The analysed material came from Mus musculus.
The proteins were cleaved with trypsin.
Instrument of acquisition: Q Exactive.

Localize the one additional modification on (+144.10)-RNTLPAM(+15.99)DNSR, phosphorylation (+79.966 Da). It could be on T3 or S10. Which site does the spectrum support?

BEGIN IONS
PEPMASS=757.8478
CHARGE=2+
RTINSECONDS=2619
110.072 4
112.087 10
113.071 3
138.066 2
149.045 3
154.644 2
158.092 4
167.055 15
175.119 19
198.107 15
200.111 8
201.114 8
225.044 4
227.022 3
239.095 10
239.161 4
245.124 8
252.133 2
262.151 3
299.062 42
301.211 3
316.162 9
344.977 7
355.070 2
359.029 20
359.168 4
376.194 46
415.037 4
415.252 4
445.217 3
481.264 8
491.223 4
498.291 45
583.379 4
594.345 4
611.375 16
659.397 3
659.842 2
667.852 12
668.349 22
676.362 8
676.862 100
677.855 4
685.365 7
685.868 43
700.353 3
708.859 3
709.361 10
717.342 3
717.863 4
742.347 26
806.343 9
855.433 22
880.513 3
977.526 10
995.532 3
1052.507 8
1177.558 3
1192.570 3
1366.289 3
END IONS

Answer: T3 ((+144.10)-RNT(+79.97)LPAM(+15.99)DNSR). There is a fit between y3 at 376.194, b4 at 709.361 and y7 at 806.343 and T3, and none between y3 at 376.194, b4 at 709.361 and y7 at 806.343 and S10.

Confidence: 99%
Assigned peaks:
y1: 175.12
y2: 262.15
y3: 376.19
y4: 491.22
y7: 806.34
b1: 301.21
b2: 415.25
b4: 709.36
y1-17: 158.09
y2-17: 245.12
y3-17: 359.17
y7-64: 742.35
y8-64: 855.43
b3-98: 498.29
b4-98: 611.38
prec-98^2: 708.86
immonium R-17: 112.09